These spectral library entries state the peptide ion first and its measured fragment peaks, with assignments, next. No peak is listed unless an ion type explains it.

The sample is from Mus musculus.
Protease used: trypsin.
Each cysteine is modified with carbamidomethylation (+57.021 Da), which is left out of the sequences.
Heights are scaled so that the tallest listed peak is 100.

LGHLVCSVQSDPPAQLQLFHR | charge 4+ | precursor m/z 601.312
MZ 101.072 int 15 annotation immonium Q
MZ 110.072 int 25 annotation immonium H
MZ 120.081 int 42 annotation immonium F
MZ 133.043 int 10 annotation immonium C(cam)
MZ 143.117 int 7 annotation a2
MZ 171.112 int 7 annotation b2
MZ 175.119 int 24 annotation y1
MZ 185.055 int 20 annotation internal-SD-H2O
MZ 203.066 int 11 annotation internal-SD
MZ 251.149 int 6 annotation internal-HL
MZ 278.152 int 7 annotation y4-NH3++
MZ 308.170 int 8 annotation b3
MZ 312.179 int 5 annotation y2
MZ 421.253 int 7 annotation b4
MZ 459.244 int 7 annotation y3
MZ 520.321 int 8 annotation b5
MZ 555.317 int 11 annotation y9++
MZ 572.327 int 8 annotation y4
MZ 603.840 int 100 annotation y10++
MZ 680.357 int 6 annotation b6
MZ 700.382 int 9 annotation y5
MZ 749.375 int 13 annotation b7-H2O
MZ 760.383 int 9 annotation y13-NH3++
MZ 767.386 int 14 annotation b7
MZ 813.473 int 10 annotation y6
MZ 848.439 int 6 annotation b8-H2O
MZ 866.447 int 6 annotation b8
MZ 941.527 int 5 annotation y7
MZ 1012.570 int 6 annotation y8
MZ 1109.627 int 12 annotation y9
MZ 1206.664 int 8 annotation y10
Posterior probability: 90%

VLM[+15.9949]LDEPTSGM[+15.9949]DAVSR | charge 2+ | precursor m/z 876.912
MZ 175.119 int 13 annotation y1
MZ 185.165 int 16 annotation a2
MZ 213.160 int 25 annotation b2
MZ 233.132 int 22 annotation internal-LM[+15.9949]-CO
MZ 261.127 int 36 annotation internal-LM[+15.9949]
MZ 262.152 int 14 annotation y2
MZ 296.197 int 7 annotation b3-CH4SO
MZ 360.195 int 60 annotation b3
MZ 361.217 int 6 annotation y3
MZ 374.211 int 6 annotation internal-LM[+15.9949]L
MZ 376.153 int 26 annotation internal-M[+15.9949]LD
MZ 432.257 int 21 annotation y4
MZ 473.279 int 5 annotation b4
MZ 489.237 int 11 annotation internal-LM[+15.9949]LD
MZ 505.196 int 15 annotation internal-M[+15.9949]LDE
MZ 518.741 int 8 annotation y10++
MZ 524.311 int 5 annotation b5-CH4SO
MZ 547.283 int 6 annotation y5
MZ 588.304 int 11 annotation b5
MZ 653.351 int 9 annotation b6-CH4SO
MZ 687.347 int 7 annotation y7-CH4SO
MZ 717.351 int 6 annotation b6
MZ 751.342 int 13 annotation y7
MZ 774.378 int 7 annotation y8-CH4SO
MZ 838.372 int 10 annotation y8
MZ 939.421 int 8 annotation y9
MZ 972.474 int 71 annotation y10-CH4SO
MZ 1036.471 int 100 annotation y10
MZ 1101.513 int 21 annotation y11-CH4SO
MZ 1165.512 int 24 annotation y11
MZ 1216.542 int 19 annotation y12-CH4SO
MZ 1280.540 int 28 annotation y12
MZ 1329.628 int 16 annotation y13-CH4SO
MZ 1393.626 int 18 annotation y13
Posterior probability: 99%

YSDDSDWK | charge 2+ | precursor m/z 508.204
MZ 129.102 int 17 annotation y1-H2O
MZ 130.086 int 10 annotation y1-NH3
MZ 136.076 int 100 annotation immonium Y
MZ 147.113 int 14 annotation y1
MZ 159.091 int 14 annotation immonium W
MZ 223.107 int 16 annotation a2
MZ 251.102 int 4 annotation b2
MZ 316.165 int 3 annotation y2-NH3
MZ 318.092 int 3 annotation internal-SDD
MZ 333.192 int 25 annotation y2
MZ 535.250 int 5 annotation y4
MZ 650.273 int 6 annotation y5
MZ 765.303 int 13 annotation y6
MZ 852.336 int 22 annotation y7
Posterior probability: 99%

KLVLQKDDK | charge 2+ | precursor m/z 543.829
MZ 101.108 int 6 annotation a1
MZ 129.102 int 100 annotation y1-H2O
MZ 130.086 int 10 annotation y1-NH3
MZ 147.113 int 18 annotation y1
MZ 224.175 int 6 annotation b2-H2O
MZ 225.159 int 4 annotation b2-NH3
MZ 242.186 int 7 annotation b2
MZ 262.139 int 25 annotation y2
MZ 341.255 int 8 annotation b3
MZ 359.156 int 8 annotation y3-H2O
MZ 377.167 int 9 annotation y3
MZ 454.340 int 6 annotation b4
MZ 505.270 int 15 annotation y4
MZ 534.827 int 6 annotation precursor-H2O++
MZ 633.322 int 11 annotation y5
MZ 746.407 int 34 annotation y6
MZ 825.516 int 10 annotation b7
MZ 827.462 int 4 annotation y7-H2O
MZ 845.473 int 50 annotation y7
MZ 940.545 int 5 annotation b8
MZ 958.558 int 34 annotation y8
Posterior probability: 99%